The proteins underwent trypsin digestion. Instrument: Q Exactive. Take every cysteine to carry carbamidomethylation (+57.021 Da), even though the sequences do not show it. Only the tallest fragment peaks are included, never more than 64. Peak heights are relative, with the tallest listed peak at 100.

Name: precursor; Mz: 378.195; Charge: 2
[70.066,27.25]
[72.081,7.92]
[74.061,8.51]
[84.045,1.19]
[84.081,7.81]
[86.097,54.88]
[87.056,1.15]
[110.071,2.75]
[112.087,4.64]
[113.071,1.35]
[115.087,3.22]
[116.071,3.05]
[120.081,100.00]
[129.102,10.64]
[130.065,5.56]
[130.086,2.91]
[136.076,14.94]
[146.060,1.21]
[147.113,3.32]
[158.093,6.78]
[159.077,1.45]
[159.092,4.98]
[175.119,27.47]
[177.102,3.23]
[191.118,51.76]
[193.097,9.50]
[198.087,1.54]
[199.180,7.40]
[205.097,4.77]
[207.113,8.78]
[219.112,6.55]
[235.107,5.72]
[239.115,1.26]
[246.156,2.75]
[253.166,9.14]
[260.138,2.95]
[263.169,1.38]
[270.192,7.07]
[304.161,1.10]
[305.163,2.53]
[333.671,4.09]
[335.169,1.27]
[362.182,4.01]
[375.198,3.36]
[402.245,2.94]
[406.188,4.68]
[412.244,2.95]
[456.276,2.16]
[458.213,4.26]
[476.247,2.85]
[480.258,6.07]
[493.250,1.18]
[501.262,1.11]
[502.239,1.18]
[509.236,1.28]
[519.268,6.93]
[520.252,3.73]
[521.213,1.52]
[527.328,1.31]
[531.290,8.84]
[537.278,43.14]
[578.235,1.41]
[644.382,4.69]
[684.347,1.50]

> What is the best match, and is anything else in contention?
AFGTGFR
Match confidence: probable, 95%

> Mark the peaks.
* 175.119 = y_1
* 480.258 = y_4
* 537.278 = y_5
* 684.347 = y_6
* 219.112 = b_2
* 158.093 = y_1-NH3
* 305.163 = y_2-NH3
* 362.182 = y_3-NH3
* 519.268 = y_5-H2O
* 520.252 = y_5-NH3
* 260.138 = y_5-H2O^2
* 333.671 = y_6-H2O^2
* 191.118 = a_2
* 159.077 = int GT
* 177.102 = int FG-CO
* 205.097 = int FG
* 74.061 = T immonium
* 112.087 = R-NH3 immonium
* 120.081 = F immonium

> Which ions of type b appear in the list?
b2.

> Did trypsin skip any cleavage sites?
It has none.

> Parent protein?
RRM domain-containing protein (DPMN_076466, A0A9D4BQJ2), residues 322 to 328.

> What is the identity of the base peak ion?
Ion: F immonium. m/z: 120.081. Corresponds to the immonium ion of phenylalanine.